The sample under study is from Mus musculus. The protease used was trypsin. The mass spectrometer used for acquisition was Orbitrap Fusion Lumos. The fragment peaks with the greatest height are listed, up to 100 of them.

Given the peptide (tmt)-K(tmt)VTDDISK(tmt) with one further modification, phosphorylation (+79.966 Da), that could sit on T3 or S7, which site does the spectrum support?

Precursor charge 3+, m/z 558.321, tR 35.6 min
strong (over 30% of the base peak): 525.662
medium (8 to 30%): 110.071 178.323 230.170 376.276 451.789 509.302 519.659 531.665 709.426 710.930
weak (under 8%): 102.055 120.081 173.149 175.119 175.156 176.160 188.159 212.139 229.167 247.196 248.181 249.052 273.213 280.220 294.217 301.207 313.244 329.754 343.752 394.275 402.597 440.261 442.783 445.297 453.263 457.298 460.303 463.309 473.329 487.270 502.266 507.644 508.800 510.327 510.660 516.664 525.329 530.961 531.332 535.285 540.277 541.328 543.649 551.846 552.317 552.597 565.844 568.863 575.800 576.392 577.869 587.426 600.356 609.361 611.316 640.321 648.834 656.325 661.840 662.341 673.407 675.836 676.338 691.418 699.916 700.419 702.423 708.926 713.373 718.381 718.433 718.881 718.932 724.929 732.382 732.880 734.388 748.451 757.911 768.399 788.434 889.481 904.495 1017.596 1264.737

Supporting ion data: b4^2 at 451.789, b5^2 at 509.302 and b5 at 1017.596. Fit: S7, not T3. Position of the modification: S7. Written out: (tmt)-K(tmt)VTDDIS(ph)K(tmt).

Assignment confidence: 99%
Peaks accounted for:
* 376.28 = y1 +K(tmt)
* 587.43 = b1 +(tmt)-K(tmt)
* 294.22 = b1^2
* 343.75 = b2^2 +V
* 394.28 = b3^2 +T
* 451.79 = b4^2 +D
* 1017.60 = b5 +D
* 509.30 = b5^2
* 565.84 = b6^2 +I
* 445.30 = y2-H3PO4
* 673.41 = y4-H3PO4
* 788.43 = y5-H3PO4
* 889.48 = y6-H3PO4
* 442.78 = b4-H2O^2
* 600.36 = b7-H3PO4^2
* 525.66 = precursor-H3PO4^3
* 552.32 = precursor-H2O^3
* 230.17 = cleaved tag